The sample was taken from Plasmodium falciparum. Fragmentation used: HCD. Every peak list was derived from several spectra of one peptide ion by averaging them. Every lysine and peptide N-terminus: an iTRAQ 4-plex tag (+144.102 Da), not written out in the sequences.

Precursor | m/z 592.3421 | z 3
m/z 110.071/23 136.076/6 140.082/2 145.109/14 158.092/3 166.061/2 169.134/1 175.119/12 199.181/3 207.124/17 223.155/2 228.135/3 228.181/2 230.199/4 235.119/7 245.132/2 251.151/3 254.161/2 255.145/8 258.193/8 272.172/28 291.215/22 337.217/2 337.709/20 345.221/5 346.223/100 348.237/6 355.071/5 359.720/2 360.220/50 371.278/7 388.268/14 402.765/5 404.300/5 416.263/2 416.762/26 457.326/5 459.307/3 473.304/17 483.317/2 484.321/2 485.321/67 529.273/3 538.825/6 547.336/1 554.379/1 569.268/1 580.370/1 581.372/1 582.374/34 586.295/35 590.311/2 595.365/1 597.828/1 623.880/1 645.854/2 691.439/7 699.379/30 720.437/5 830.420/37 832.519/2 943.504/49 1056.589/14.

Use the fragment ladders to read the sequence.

For precursor m/z 592.3421 and charge 3+: neutral mass 1774.004 Da.

y series | from C-terminus | start H2O + H+ (19.018):
y1 175.119: +156.101 = R
y2 272.172: +97.053 = P
y4 529.273: +257.101 = a gap (could be A + W, or E + Q, in either order)
y5 586.295: +57.022 = G
y6 699.379: +113.084 = L/I
y7 830.420: +131.041 = M
y8 943.504: +113.084 = L/I
y9 1056.589: +113.085 = L/I
What is left from the last y ion to MH+: 718.42 = a gap, left open

Reading the b ions from the N-terminus, with a proton (1.007) as the start:
b1 258.193: +257.186 = L/I with the terminal +144.10
b2 371.278: +113.085 = L/I
b3 485.321: +114.043 = N
b4 582.374: +97.053 = P
b6 832.519: +250.145 = a gap (could be H + L/I, in either order)

Joining the ladders at b 582.374 and y 1056.589: 137.06 = H

These singly charged ions give only part of the sequence: LLNPHLLMLG<257.101>PR. Read L as L or I.

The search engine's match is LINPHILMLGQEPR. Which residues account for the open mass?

QE weighs 257.101, for the gap of 257.101.
Its calculated mass is 1774.005 Da, and the precursor gives 1774.004.

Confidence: very strong, 99%
Peaks accounted for: 175.12: y1, 272.17: y2, 529.27: y4, 586.30: y5, 699.38: y6, 830.42: y7, 943.50: y8, 1056.59: y9, 645.85: y11++, 258.19: b1, 371.28: b2, 485.32: b3, 582.37: b4, 360.22: b5++, 832.52: b6, 416.76: b6++, 473.30: b7++, 538.83: b8++, 595.37: b9++, 623.88: b10++, 158.09: y1-NH3, 254.16: y2-H2O, 255.15: y2-NH3, 569.27: y5-NH3, 230.20: a1, 457.33: a3, 554.38: a4, 207.12: PH-CO internal, 223.16: HI-CO internal, 228.14: IN internal, 235.12: PH internal, 245.13: LM internal, 251.15: HI internal, 110.07: H immonium, 145.11: cleaved tag